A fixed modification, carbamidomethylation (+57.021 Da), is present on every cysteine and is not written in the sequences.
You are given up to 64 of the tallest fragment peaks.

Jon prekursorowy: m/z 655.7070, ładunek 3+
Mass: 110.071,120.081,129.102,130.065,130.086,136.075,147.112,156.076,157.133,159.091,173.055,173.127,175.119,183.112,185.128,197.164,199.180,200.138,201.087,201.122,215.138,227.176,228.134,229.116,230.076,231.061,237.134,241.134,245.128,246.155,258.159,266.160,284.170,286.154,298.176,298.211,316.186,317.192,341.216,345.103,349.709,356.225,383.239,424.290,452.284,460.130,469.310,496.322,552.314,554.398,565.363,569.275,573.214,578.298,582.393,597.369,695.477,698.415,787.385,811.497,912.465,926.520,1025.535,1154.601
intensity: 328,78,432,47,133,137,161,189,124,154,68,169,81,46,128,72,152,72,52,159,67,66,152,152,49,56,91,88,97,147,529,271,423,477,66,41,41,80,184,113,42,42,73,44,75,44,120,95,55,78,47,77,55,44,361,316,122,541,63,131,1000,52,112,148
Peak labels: -
Matches: none found

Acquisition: Sample species: Saccharomycopsis capsularis. Conditions of this sample: strain: CBS 5064; material: cells; treatment: sporulation conditions; medium: YM agar; time: 24 days at 25 °C. Cleaved with trypsin. The measurements were made on Q Exactive. Processing: isotope clusters collapsed and converted to charge 1; other peaks left as measured.